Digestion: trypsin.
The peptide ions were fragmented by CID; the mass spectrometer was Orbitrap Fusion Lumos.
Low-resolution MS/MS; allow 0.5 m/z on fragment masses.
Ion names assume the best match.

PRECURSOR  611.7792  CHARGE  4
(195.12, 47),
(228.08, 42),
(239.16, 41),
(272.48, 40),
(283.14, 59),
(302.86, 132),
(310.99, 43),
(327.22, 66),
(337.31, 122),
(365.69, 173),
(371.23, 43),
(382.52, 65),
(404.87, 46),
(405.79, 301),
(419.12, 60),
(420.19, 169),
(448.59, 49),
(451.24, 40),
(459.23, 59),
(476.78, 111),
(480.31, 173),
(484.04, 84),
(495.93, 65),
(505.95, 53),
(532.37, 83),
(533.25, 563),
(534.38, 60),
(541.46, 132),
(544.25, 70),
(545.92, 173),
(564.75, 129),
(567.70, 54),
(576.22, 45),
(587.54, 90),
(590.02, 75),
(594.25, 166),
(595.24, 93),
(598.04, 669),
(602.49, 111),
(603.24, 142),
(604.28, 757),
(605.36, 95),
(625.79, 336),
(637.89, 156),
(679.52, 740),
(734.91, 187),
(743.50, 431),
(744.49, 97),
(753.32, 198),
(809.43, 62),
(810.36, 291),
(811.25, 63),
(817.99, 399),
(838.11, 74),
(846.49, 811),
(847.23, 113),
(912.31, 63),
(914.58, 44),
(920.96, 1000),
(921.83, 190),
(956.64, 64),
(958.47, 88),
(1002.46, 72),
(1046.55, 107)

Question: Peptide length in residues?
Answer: Its length is 17 residues.

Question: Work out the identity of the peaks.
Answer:
| m/z | ion |
|---|---|
| 476.78 | y7(2+) |
| 541.46 | y8(2+) |
| 598.04 | y9(2+) |
| 679.52 | y10(2+) |
| 743.50 | y11(2+) |
| 817.99 | y12(2+) |
| 545.92 | y12(3+) |
| 846.49 | y13(2+) |
| 564.75 | y13(3+) |
| 920.96 | y14(2+) |
| 956.64 | y15(2+) |
| 637.89 | y15(3+) |
| 420.19 | b1 |
| 533.25 | b2 |
| 604.28 | b3 |
| 302.86 | b3(2+) |
| 753.32 | b4 |
| 810.36 | b5 |
| 405.79 | b5(2+) |
| 480.31 | b6(2+) |
| 625.79 | b8(2+) |
| 532.37 | y8-H2O(2+) |
| 534.38 | b2 iso1 |
| 605.36 | b3 iso1 |

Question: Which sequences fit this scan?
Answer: [+304.2071]-DIAC[+45.9877]GC[+45.9877]QYLEENHFIHR - 99%

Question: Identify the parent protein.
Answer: ALK tyrosine kinase receptor (ALK, Q9UM73), residues 1232 to 1248.